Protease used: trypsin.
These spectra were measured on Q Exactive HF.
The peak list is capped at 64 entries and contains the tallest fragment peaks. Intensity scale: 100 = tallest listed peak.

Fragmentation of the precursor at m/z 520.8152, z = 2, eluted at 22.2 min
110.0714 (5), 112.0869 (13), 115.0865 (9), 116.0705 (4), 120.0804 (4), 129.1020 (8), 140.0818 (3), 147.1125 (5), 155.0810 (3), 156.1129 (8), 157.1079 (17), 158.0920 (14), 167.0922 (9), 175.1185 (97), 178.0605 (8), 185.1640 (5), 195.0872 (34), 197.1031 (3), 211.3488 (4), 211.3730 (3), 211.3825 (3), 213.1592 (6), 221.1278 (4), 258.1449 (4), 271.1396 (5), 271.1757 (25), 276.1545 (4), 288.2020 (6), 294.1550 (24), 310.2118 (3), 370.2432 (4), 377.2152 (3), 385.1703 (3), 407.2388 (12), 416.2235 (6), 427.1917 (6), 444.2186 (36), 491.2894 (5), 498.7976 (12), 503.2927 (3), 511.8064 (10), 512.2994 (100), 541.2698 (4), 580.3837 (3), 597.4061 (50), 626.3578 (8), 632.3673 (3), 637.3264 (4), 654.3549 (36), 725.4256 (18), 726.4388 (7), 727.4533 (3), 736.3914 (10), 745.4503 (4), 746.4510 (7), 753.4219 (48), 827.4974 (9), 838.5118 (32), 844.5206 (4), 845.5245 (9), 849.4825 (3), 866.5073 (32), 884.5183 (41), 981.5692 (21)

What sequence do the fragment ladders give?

Since the precursor at m/z 520.8152 has charge 2+, its neutral mass is 1039.616 Da.

The y ions, taken from the C-terminus, build up from water plus a proton (19.018):
y1 175.1185: +156.1007 = R
y2 288.2020: +113.0835 = L/I
y ion 597.4061: +309.2041 = unidentified residues
y ion 827.4974: +230.0913 = a mass that would fit E + T, or M + V
y ion 884.5183: +57.0209 = G
How far from the last y ion to MH+? 156.10 = R

Here is the b series, read from the N-terminus and starting from a proton (1.007):
b ion 444.2186: +443.2113 = unidentified residues
b ion 541.2698: +97.0512 = P
b ion 654.3549: +113.0851 = L/I
b ion 753.4219: +99.0670 = V
b ion 866.5073: +113.0854 = L/I
The whole peptide (MH+ - H2O) lies 156.11 above the last b ion, matching R

Sequence with mass gaps: RG(230.0913 Da)PLVLR. Leu and Ile weigh the same, so both are written L.

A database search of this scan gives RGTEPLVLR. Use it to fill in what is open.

- TE: calculated 230.090, observed 230.0913
Calculated mass 1039.614 Da; observed 1039.616 Da.

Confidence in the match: 99%
Interpreted peaks:
112.0869,imm R-NH3
157.1079,y1-H2O
158.0920,y1-NH3
175.1185,y1
185.1640,int LV-CO
197.1031,b2-NH3
213.1592,int LV
271.1396,b5++
271.1757,y2-NH3
288.2020,y2
310.2118,int PLV
370.2432,y3-NH3
377.2152,b7++
385.1703,int GTEP
416.2235,a4
427.1917,b4-NH3
444.2186,b4
511.8064,p-H2O++
512.2994,p-NH3++
541.2698,b5
580.3837,y5-NH3
597.4061,y5
626.3578,a6
637.3264,b6-NH3
654.3549,b6
725.4256,a7
736.3914,b7-NH3
753.4219,b7
827.4974,y7
838.5118,a8
849.4825,b8-NH3
866.5073,b8
884.5183,y8